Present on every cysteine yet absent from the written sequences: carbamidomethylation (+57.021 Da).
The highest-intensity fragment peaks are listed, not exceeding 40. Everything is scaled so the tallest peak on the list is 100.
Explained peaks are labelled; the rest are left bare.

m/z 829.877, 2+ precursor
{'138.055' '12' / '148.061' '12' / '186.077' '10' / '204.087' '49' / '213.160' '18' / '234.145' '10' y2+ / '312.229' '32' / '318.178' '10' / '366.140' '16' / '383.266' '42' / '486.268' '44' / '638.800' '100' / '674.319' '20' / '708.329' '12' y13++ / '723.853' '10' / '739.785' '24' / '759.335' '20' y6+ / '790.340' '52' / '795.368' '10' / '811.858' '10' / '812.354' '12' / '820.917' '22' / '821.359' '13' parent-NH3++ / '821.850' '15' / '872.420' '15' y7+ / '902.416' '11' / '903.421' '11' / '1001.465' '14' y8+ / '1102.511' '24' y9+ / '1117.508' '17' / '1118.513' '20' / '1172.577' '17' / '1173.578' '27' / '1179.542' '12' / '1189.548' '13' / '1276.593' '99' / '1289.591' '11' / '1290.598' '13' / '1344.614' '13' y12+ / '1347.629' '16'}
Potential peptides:
1) ENAGGQTEICTTYSK	0.90
Elemental formula: C67H107N19O28S; Bonds covered: 7 of 14; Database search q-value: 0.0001; Protein: Phagosome assembly factor 1 (Phaf1, Q922R1); Protein positions: 336-350; Species: Mus musculus; Order not fixed by the main ion series: E1-N2, G4-Q6, C10-Y13, S14-K15
Apparently also in the isolation window: ALLATASQCQQPAGNK, 2+, precursor 829.42. Ions: 318.178 -> y3+, 486.268 -> y5+, 902.416 -> y8+, 1117.508 -> y10+, 1172.577 -> b11+, 1289.591 -> y12+

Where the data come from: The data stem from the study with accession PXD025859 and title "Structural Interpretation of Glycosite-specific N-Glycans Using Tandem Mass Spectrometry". The proteins had been digested by trypsin. MS2 spectra: HCD, acquired on Orbitrap Fusion Lumos.